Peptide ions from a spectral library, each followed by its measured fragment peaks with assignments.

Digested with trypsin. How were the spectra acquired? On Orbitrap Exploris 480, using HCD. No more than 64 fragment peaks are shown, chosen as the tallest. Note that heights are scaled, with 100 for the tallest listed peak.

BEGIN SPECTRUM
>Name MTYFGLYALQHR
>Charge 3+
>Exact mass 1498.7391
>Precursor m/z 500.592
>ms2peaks
• 104.05   66 imm M
• 112.08   9
• 120.08   29 imm F
• 129.10   6
• 131.08   25
• 136.08   100 imm Y
• 143.12   11 int. GL-CO
• 159.08   8
• 159.09   5
• 160.08   66
• 171.11   12 int. GL
• 175.12   24 y1
• 205.10   50 a2
• 215.09   7 b2-H2O
• 218.15   5
• 233.10   20 b2
• 237.13   42 int. TY-CO
• 265.12   14 int. TY
• 277.17   4 y4^2+
• 283.15   34 int. YF-CO
• 286.14   15
• 311.14   10 int. YF
• 312.18   14 y2
• 312.69   6 y5^2+
• 317.22   5
• 318.18   9 int. FGL
• 368.16   26 a3
• 371.23   7
• 378.15   6 b3-H2O
• 388.26   7
• 394.22   17 y6^2+
• 440.24   34 y3
• 450.76   6 y7^2+
• 453.25   8
• 462.26   4
• 469.21   5 int. TYFG
• 471.29   4
• 479.27   20 y8^2+
• 487.33   5
• 513.29   4
• 514.26   5
• 552.80   31 y9^2+
• 553.32   65 y4
• 581.34   9
• 602.36   14
• 607.33   7 y5-NH3
• 613.34   6
• 624.36   78 y5
• 634.34   11 y10^2+
• 638.86   21
• 670.34   5
• 670.86   21
• 674.37   4
• 684.86   4 y11^2+
• 715.44   11
• 770.40   5 y6-NH3
• 787.43   90 y6
• 830.47   19
• 887.49   50
• 900.51   15 y7
• 940.50   4 y8-NH3
• 957.53   74 y8
• 959.55   4
• 1104.60   30 y9
END SPECTRUM
Match confidence: 99%

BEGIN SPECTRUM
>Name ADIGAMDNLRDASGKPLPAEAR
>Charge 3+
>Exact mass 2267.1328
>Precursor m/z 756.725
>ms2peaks
• 109.45   4
• 109.50   6
• 129.10   33
• 136.08   6
• 139.05   4
• 141.07   6
• 147.86   5
• 159.08   10 a2
• 175.12   11 y1
• 183.15   5 int. PL-CO
• 186.12   9 int. GK
• 187.07   12 b2
• 211.15   7 int. PL
• 242.16   5
• 246.16   19 y2
• 272.15   5 y5^2+
• 300.16   7 b3
• 323.78   5
• 365.77   5
• 377.22   5 y7^2+
• 400.22   6
• 428.22   15 b5
• 457.28   12
• 460.30   4
• 513.28   7
• 543.29   43 y5
• 545.30   6
• 548.82   7 y11^2+
• 657.01   7
• 657.34   13
• 665.34   9
• 668.34   9
• 684.38   6 y13^2+
• 694.71   24
• 724.40   8
• 729.40   6
• 733.04   11 y21^3+
• 733.39   11
• 748.41   21
• 748.90   10
• 749.38   6
• 751.06   10 parent-NH3^3+
• 751.38   6
• 751.71   9
• 753.27   8
• 753.43   100 y7
• 797.94   16 y15^2+
• 855.46   23 y16^2+
• 862.43   7
• 915.48   5
• 920.98   31 y17^2+
• 921.18   5
• 921.47   31
• 956.49   18 y18^2+
• 957.01   24
• 985.01   91 y19^2+
• 1012.51   9
• 1041.55   14 y20^2+
• 1088.52   9
• 1089.49   6
• 1216.59   13
• 1217.56   7
• 1515.72   7 b15
• 1678.81   5
END SPECTRUM
Match confidence: 99%

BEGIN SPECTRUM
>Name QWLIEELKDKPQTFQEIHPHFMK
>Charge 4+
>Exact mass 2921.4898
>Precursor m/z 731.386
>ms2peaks
• 101.07   6 a1
• 110.07   21 imm H
• 120.08   25 imm F
• 129.10   38 y1-H2O
• 130.09   10 y1-NH3
• 136.08   6
• 147.11   13 y1
• 199.18   10
• 214.16   13
• 226.12   9 int. PQ
• 270.13   12
• 278.15   7 y2
• 287.15   19 a2
• 298.12   7 b2-NH3
• 315.15   8 b2
• 411.21   21 b3-NH3
• 425.22   8 y3
• 547.61   8
• 562.29   7 y4
• 633.35   8 b10-H2O^2+
• 651.71   21
• 653.35   7 b5-NH3
• 659.34   42 y5
• 671.35   8
• 694.69   19
• 709.05   9
• 717.42   24
• 722.63   10
• 722.88   8
• 726.89   37 parent-H2O^4+
• 727.13   100 parent-NH3^4+
• 727.38   93 parent-NH3^4+ M+1
• 746.39   9 b12-NH3^2+
• 749.73   7
• 751.72   10 y18^3+
• 778.39   8
• 781.39   7 b6-H2O
• 789.07   12
• 794.74   17 y19^3+
• 795.07   34 y19^3+ M+1
• 796.40   11 y6
• 820.41   21 y13^2+
• 827.43   9
• 832.44   21 y20^3+
• 864.49   6
• 867.45   6
• 870.13   17 y21^3+
• 870.46   35 b14-NH3^2+
• 876.46   8
• 877.13   9
• 885.47   8
• 919.47   10
• 932.97   12 y15-H2O^2+
• 933.47   15 y15-NH3^2+
• 941.96   10 y15^2+
• 977.07   30
• 998.53   9 b16-H2O^2+
• 999.01   9 b16-NH3^2+
• 1006.52   10
• 1039.52   7
• 1041.54   7
• 1055.56   9 b17-NH3^2+
• 1062.56   7 y17^2+
• 1313.67   7 y10
END SPECTRUM
Match confidence: 99%

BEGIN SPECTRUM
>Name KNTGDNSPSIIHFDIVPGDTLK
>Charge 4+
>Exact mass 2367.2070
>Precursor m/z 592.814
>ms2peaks
• 101.07   8
• 110.07   16 imm H
• 120.08   7 imm F
• 129.10   14 y1-H2O
• 136.08   18
• 147.11   10 y1
• 159.09   6
• 207.11   10
• 235.11   5
• 270.11   7 int. PGD
• 315.68   33 y6^2+
• 359.16   6 b7^2+
• 361.25   6 y3
• 371.16   7 int. PGDT
• 395.68   6
• 400.17   5 int. HFD
• 405.71   9
• 409.22   5
• 458.31   6
• 466.74   6
• 484.24   5 int. PGDTL
• 508.29   5
• 516.24   15 b5
• 529.35   11
• 533.29   10 y5
• 548.32   6 int. PSIIH
• 551.31   5 y15^3+
• 590.28   5
• 604.80   6
• 612.33   5
• 613.26   6 b6-NH3
• 621.33   11 y11^2+
• 630.36   100 y6
• 632.35   5
• 632.82   7 b12^2+
• 636.35   9
• 654.32   7
• 654.82   9
• 658.39   8
• 689.85   12
• 717.32   11 b7
• 725.37   18
• 729.42   7 y7
• 746.35   5
• 754.86   9 b14-H2O^2+
• 755.36   17 b14-NH3^2+
• 763.87   48 b14^2+
• 774.91   7
• 777.93   8 y14^2+
• 778.44   10
• 806.41   10
• 810.42   7
• 811.90   9 b15-NH3^2+
• 820.41   17 b15^2+
• 821.42   12
• 822.43   19
• 826.46   26 y15^2+
• 923.51   8
• 950.49   9
• 957.53   9 y9
• 1022.58   7
• 1104.61   9 y10
• 1127.58   5 b11
• 1241.66   6 y11
END SPECTRUM
Match confidence: 99%

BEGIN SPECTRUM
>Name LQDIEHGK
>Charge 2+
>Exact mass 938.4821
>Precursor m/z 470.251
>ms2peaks
• 101.07   4 imm Q
• 110.07   20 imm H
• 129.07   4
• 129.10   54 y1-H2O
• 130.09   4 y1-NH3
• 131.12   37
• 147.11   8 y1
• 159.08   4
• 175.12   21
• 196.15   4
• 197.13   4
• 204.13   12 y2
• 208.10   4
• 214.16   13 a2
• 221.10   5
• 222.13   3
• 225.10   4
• 225.12   15 b2-NH3
• 240.14   25
• 242.15   30 b2
• 253.10   3
• 258.15   4
• 270.18   3
• 271.17   3
• 341.19   33 y3
• 350.21   6
• 353.22   6
• 357.18   10 b3
• 371.23   8
• 383.21   9
• 404.70   17 y7-H2O^2+
• 405.20   37 y7-NH3^2+
• 405.76   4
• 413.71   6 y7^2+
• 420.23   3
• 435.20   4
• 448.23   3
• 452.23   11 y4-H2O
• 452.73   24
• 453.23   19
• 454.26   22
• 455.26   23
• 456.26   5
• 460.78   15
• 462.27   4
• 495.22   8 int. DIEH
• 505.44   3
• 552.24   5
• 567.34   23
• 568.34   34
• 583.32   15 y5
• 602.37   4
• 680.44   13
• 681.43   40
• 682.42   11
• 689.33   5
• 690.34   6
• 698.35   100 y6
• 699.40   26
• 808.40   5 y7-H2O
• 809.38   33 y7-NH3
• 826.41   23 y7
• 839.43   4
• 887.78   3
END SPECTRUM
Match confidence: 99%